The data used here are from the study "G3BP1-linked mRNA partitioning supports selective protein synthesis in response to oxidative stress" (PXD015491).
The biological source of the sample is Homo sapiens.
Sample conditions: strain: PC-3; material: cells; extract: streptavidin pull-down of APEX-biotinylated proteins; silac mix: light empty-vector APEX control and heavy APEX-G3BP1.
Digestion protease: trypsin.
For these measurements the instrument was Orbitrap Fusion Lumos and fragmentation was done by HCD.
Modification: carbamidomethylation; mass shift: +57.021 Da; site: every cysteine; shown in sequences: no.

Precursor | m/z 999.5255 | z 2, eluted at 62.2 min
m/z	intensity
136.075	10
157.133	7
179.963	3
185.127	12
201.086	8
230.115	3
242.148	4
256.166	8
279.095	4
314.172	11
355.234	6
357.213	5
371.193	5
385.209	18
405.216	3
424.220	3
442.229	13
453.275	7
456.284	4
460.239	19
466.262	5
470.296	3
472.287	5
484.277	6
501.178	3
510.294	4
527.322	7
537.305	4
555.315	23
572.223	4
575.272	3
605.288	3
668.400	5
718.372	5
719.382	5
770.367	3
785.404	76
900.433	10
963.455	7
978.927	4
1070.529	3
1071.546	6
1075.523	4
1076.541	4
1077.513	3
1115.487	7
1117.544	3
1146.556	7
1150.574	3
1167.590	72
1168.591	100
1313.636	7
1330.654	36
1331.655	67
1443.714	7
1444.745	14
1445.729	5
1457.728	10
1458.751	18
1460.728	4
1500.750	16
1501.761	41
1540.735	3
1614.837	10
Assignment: AIAELGIYPAVDPLDSTSR(+10.01)
Confidence: 99%
Modifications: a heavy SILAC label on R19 | Molecular formula: C82[13C]6H142N18[15N]4O30 | Precursor error: +1.0 ppm | Backbone bonds with an ion: 12 of 18 | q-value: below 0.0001 | Source protein: ATP synthase F(1) complex subunit beta, mitochondrial (ATP5F1B, P06576) | Taxon: Homo sapiens | Neutral mass: 1997.036 Da | Order taken from the database: A1-I2, A10-V11, P13-L14, S16-R19
Peak identities: y11 M+1 1168.59 | y7 785.40 | y11 1167.59 | y12 1330.65 | b6 555.32 | y4 460.24 | b4 385.21 | y14 1500.75 | y4-H2O 442.23 | b2 185.13 | internal IAE 314.17 | imm Y 136.08 | y8 900.43 | b3 256.17 | internal AE 201.09 | y12-NH3 1313.64 | a2 157.13 | a6 527.32 | b7 668.40 | a4 357.21 | internal AELG 371.19 | b6-H2O 537.31 | y10 1070.53 | y11-NH3 1150.57 | y5 575.27